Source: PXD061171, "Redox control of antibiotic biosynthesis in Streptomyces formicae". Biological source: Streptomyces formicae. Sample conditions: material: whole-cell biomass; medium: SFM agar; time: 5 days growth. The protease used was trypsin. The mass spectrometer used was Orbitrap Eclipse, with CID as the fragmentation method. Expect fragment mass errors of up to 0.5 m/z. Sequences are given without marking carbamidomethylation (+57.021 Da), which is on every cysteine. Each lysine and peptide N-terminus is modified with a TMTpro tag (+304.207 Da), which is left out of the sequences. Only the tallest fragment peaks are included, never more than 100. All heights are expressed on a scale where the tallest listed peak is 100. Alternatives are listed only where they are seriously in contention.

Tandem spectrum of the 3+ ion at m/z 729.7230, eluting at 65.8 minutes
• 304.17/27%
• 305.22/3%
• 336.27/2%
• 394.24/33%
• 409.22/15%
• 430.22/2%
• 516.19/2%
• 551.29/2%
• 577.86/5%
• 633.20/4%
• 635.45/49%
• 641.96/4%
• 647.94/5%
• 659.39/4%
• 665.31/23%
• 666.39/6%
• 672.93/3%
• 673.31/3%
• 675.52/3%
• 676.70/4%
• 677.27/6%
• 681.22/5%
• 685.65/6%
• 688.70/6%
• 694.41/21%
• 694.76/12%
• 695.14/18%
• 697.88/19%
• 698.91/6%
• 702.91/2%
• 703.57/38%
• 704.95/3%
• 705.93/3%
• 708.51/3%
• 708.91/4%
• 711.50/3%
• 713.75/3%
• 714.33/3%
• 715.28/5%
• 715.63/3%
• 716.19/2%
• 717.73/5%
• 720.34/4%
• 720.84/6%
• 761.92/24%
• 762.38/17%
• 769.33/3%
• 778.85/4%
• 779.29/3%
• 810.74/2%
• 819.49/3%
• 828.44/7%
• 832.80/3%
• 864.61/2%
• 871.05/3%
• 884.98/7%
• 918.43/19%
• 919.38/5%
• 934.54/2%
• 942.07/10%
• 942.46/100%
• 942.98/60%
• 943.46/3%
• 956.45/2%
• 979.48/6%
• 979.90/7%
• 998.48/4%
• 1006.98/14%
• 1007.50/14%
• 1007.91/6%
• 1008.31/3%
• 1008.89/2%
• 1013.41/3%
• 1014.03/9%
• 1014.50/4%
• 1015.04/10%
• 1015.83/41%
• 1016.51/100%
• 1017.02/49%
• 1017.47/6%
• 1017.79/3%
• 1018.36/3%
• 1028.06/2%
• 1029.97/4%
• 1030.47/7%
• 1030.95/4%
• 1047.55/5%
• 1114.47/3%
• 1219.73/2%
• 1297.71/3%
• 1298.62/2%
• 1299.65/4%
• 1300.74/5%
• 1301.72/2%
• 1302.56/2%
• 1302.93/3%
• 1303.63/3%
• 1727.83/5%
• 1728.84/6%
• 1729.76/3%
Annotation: 304.17 [y2 +ER], 918.43 [y7], 761.92 [y10++ +GKD], 665.31 [b4], 635.45 [b7++ +GKD], 778.85 [b9++ +WT], 828.44 [b10++ +V], 884.98 [b11++ +L], 942.46 [b12++ +D], 1007.50 [b13++ +E], 714.33 [y6-H2O], 694.41 [a5], 666.39 [b4 iso1], 919.38 [y7 iso1]
Proposed peptide: GSTDGKDWTVLDER
Match confidence: 99%
Error: +0.3 ppm
Bonds covered: 7 of 13
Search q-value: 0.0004
Observed mass: 2186.147 Da
Order not shown by the fragments: G1-D4, G5-D7, W8-T9